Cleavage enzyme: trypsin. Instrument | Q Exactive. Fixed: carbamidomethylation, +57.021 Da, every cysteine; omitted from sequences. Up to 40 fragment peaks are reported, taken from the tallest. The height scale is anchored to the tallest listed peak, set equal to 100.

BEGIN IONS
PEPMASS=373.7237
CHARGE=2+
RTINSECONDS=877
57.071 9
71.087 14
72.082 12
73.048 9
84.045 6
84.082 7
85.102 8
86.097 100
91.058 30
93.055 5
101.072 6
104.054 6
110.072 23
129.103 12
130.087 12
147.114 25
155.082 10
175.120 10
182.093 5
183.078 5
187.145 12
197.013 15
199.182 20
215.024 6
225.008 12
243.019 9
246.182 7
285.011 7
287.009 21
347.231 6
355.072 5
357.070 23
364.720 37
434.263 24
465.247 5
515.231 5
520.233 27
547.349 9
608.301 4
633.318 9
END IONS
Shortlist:
1) QALSTVK | 0.99
Mods: none
Formula: C32H59N9O11
Precursor mass error: -0.7 ppm
Share of listed intensity explained: 47%
Cleavages seen: 5 of 6
Order taken from the database: Q1-A2
Ion assignments: y1 = 147.11 | y2 = 246.18 | y3 = 347.23 | y4 = 434.26 | y5 = 547.35 | y1-H2O = 129.10 | y1-NH3 = 130.09 | b2-H2O = 182.09 | b2-NH3 = 183.08 | a1 = 101.07 | precursor-H2O 2+ = 364.72 | Imm-V = 72.08 | Imm-Q-NH3 = 84.05 | Imm-K-NH3 = 84.08 | Imm-L/I = 86.10